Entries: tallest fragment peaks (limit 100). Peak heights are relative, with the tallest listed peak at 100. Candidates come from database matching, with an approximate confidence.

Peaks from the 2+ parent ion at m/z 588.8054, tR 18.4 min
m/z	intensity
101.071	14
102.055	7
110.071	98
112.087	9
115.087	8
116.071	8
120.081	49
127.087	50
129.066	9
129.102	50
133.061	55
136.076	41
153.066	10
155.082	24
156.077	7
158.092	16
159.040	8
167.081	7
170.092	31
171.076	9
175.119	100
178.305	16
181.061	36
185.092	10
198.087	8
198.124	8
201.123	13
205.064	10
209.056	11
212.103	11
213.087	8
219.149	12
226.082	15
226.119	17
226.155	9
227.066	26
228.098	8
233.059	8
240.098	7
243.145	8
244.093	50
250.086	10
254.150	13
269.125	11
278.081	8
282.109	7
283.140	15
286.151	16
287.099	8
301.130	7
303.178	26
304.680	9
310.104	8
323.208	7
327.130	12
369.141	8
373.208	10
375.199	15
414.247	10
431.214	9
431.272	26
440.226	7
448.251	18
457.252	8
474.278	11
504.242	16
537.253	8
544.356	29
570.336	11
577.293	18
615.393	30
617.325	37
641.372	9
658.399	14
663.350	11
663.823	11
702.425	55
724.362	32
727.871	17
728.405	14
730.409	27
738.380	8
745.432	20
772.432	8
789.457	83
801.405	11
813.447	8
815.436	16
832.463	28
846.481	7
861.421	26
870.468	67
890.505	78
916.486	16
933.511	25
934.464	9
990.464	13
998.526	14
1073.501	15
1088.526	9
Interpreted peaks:
175.119: y1 +R
375.199: y3 +AE
504.242: y4 +E
617.325: y5 +L
730.409: y6 +I
934.464: y8 +GM[+15.9949]
243.145: b2 +AK[+43.0058]
158.092: y1-NH3
286.151: y2-H2O
813.447: y7-CH4SO
870.468: y8-CH4SO
226.119: b2-NH3
283.140: b3-NH3
102.055: immonium E
112.087: immonium R-NH3
Sequence: AK[+43.0058]GM[+15.9949]ILEAER
Confidence: less likely, 25%
Other candidates: [+43.0058]-AKGM[+15.9949]ILEAER, less likely, 10%
Neutral mass: 1175.596 Da

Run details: Sampled organism(s): Scylla paramamosain. The digestion used trypsin. Which instrument and fragmentation? Orbitrap Fusion Lumos and HCD.